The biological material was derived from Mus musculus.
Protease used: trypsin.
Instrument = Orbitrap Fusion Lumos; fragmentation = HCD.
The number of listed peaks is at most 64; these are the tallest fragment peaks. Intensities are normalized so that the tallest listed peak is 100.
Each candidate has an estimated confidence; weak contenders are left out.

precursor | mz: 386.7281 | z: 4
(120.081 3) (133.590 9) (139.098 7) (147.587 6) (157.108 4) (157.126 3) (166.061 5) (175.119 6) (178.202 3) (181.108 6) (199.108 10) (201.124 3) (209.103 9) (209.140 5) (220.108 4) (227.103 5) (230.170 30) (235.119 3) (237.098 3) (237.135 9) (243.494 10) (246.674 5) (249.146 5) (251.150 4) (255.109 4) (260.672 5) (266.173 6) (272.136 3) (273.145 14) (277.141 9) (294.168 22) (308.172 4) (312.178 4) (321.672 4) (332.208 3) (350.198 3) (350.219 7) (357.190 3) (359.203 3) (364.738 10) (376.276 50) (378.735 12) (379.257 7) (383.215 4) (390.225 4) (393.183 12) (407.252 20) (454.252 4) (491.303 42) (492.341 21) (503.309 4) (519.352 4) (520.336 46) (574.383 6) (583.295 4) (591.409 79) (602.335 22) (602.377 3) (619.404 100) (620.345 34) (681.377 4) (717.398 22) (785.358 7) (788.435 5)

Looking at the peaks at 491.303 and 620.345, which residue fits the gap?
Peak-to-peak difference 129.042; matches glutamate (E), residue mass 129.043.

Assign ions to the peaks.
b(5) 619.40 | a(5) 591.41 | y(1) 376.28 | b(4) 520.34 | y(2) 491.30 | y(3) 620.35 | cleaved tag 230.17 | y(3)-H2O 602.34 | y(4) 717.40 | b(2) 294.17 | a(4) 492.34 | b(3) 407.25 | b(6)++ 378.74 | int(PE-CO) 199.11 | b(2)-NH3 277.14 | int(HA) 209.10 | int(VH) 237.14 | int(LVH) 350.22 | a(3) 379.26 | int(HA-CO) 181.11 | b(2)++ 147.59 | a(2) 266.17 | int(VH-CO) 209.14 | y(5) 788.44 | int(PE) 227.10 | b(4)++ 260.67 | b(4)-NH3 503.31 | int(VHA) 308.17 | int(HL) 251.15 | b(3)-NH3 390.23 | b(5)-NH3 602.38 | y(4)++ 359.20 | y(4)-H2O++ 350.20

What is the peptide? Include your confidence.
RHLLVHAPEDK(+229.16) (secure, 99%)

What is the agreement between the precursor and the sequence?
The calculated value is m/z 386.7281, and the resulting error is 0.0 ppm.

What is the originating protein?
ATP-citrate synthase (Acly, Q91V92), residues 167 to 177.

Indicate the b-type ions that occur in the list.
b2, b3, b4, b5 and b6.

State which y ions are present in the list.
y1, y2, y3, y4 and y5.